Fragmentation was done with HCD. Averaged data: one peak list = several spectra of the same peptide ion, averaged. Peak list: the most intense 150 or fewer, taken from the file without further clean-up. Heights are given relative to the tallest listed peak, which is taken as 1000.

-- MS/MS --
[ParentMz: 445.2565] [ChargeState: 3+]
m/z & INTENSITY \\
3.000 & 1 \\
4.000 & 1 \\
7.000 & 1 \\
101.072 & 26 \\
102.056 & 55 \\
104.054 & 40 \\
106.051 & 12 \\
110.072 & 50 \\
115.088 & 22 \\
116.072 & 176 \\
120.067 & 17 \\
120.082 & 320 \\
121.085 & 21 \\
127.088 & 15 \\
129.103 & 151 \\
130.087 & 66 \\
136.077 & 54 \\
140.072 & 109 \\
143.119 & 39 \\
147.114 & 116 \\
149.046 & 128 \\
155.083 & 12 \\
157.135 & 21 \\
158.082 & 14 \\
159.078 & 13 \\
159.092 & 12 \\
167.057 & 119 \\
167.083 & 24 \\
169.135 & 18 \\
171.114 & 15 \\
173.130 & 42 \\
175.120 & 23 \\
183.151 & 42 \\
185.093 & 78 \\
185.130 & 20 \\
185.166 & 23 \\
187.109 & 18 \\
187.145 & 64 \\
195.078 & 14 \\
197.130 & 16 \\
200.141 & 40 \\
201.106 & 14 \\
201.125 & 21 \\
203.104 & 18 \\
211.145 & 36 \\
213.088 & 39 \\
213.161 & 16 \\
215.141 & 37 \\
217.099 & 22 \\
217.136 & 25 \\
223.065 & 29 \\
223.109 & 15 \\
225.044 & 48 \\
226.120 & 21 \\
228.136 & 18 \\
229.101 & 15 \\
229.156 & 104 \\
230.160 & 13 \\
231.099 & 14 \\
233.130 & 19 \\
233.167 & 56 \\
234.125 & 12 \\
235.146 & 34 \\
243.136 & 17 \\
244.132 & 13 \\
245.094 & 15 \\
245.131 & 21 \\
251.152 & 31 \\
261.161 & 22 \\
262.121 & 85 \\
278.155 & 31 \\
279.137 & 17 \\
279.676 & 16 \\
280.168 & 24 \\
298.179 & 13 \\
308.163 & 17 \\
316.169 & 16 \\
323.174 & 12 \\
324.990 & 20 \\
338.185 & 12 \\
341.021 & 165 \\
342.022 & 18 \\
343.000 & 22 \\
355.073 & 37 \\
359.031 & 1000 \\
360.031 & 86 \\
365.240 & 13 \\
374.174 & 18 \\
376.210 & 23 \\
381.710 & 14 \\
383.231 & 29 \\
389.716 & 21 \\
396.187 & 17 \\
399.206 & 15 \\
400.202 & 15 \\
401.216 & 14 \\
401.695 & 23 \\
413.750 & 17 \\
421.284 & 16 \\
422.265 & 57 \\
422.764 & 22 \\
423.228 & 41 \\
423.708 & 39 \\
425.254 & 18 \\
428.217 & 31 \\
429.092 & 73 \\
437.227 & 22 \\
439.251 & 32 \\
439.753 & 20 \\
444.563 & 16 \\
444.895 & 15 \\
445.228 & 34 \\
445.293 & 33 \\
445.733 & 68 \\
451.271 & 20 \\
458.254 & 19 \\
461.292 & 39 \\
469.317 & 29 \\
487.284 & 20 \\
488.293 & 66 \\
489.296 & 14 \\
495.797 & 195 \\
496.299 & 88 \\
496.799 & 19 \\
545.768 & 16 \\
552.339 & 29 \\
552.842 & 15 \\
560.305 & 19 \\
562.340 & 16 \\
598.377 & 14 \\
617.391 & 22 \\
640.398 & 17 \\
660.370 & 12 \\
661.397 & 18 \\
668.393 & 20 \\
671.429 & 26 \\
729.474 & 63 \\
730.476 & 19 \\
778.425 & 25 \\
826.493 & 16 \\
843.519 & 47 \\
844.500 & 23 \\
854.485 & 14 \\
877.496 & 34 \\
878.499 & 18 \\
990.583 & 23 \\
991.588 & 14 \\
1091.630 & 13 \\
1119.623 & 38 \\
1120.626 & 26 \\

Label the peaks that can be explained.
147.114 (y1 +K), 278.155 (y2 +M), 488.293 (y4 +LP), 729.474 (y6 +LK), 365.240 (y6++), 843.519 (y7 +N), 422.265 (y7++), 990.583 (y8 +F), 495.797 (y8++), 552.339 (y9++ +I), 231.099 (b2 +ET), 129.103 (y1-H2O), 130.087 (y1-NH3), 826.493 (y7-NH3), 413.750 (y7-NH3++), 487.284 (y8-NH3++), 213.088 (b2-H2O), 102.056 (a1), 203.104 (a2), 469.317 (internal NLKL), 104.054 (imm. M), 120.082 (imm. F), 121.085 (imm. F isotope), 422.764 (y7++ isotope), 489.296 (y4 isotope), 496.299 (y8++ isotope), 496.799 (y8++ 2nd isotope), 552.842 (y9++ isotope), 730.476 (y6 isotope), 991.588 (y8 isotope)

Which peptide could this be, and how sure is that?
ETIFNLKLPMK (confident, 99%)

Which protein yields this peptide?
Ribosomal RNA large subunit methyltransferase M (rlmM, P0ADR6), residues 300 to 310.